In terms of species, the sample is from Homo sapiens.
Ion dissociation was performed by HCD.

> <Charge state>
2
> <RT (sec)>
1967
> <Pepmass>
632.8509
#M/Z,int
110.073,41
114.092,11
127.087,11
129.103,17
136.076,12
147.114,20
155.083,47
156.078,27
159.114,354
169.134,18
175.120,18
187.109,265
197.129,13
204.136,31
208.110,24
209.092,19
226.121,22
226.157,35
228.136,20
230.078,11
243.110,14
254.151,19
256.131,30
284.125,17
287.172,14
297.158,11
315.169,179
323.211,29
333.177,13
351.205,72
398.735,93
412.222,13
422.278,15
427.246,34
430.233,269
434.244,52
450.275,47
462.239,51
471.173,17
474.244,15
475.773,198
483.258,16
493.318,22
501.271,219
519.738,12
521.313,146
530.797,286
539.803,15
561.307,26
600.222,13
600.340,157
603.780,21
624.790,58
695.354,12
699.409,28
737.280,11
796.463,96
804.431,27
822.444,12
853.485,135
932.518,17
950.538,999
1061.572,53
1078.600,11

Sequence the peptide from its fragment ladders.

Since the precursor at m/z 632.8509 has charge 2+, its neutral mass is 1263.687 Da.

y series, reading in from the C-terminus, initial value water plus a proton (19.018):
y1 147.114: +128.096 = K
y? 333.177: +186.063 = a gap that may be W, or A + D, or E + G (this step gives no order)
y? 430.233: +97.056 = P
y? 501.271: +71.038 = A
y? 600.340: +99.069 = V
y? 699.409: +99.069 = V
y? 796.463: +97.054 = P
y? 853.485: +57.022 = G
y? 950.538: +97.053 = P
y? 1078.600: +128.062 = Q
Remainder from the last y ion to MH+: 186.09 = a gap that may be W, or S + V (this step gives no order)

b ladder, read from the N-terminal end, beginning with a proton (1.007):
b2 187.109: +186.102 = a gap that may be S + V (this step gives no order)
b3 315.169: +128.060 = Q
b4 412.222: +97.053 = P

Together the steps give [186.102]QPGPVVAP[186.063]K, with each open stretch written as its mass.

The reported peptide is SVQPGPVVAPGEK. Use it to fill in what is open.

SV accounts for the 186.102 gap (calc. 186.100).
GE accounts for the 186.063 gap (calc. 186.064).
The whole peptide comes to 1263.682 Da, against 1263.687 measured.

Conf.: high, 99%
Fragment annotation: 127.09 is internal PG-CO, 129.10 is y1-H2O+, 147.11 is y1+, 155.08 is internal PG, 159.11 is a2+, 169.13 is internal PV-CO, 187.11 is b2+, 197.13 is internal PV, 226.12 is internal QP, 228.14 is internal VQ, 254.15 is internal GPV, 284.13 is internal PGE, 287.17 is a3+, 297.16 is b3-H2O+, 315.17 is b3+, 333.18 is y3+, 351.21 is internal PGPV, 398.74 is y8++, 412.22 is b4+, 427.25 is y9++, 430.23 is y4+, 450.28 is internal PGPVV, 475.77 is y10++, 483.26 is y5-H2O+, 501.27 is y5+, 521.31 is internal PGPVVA, 530.80 is y11-H2O++, 539.80 is y11++, 600.34 is y6+, 699.41 is y7+, 796.46 is y8+, 853.49 is y9+, 950.54 is y10+, 1061.57 is y11-NH3+, 1078.60 is y11+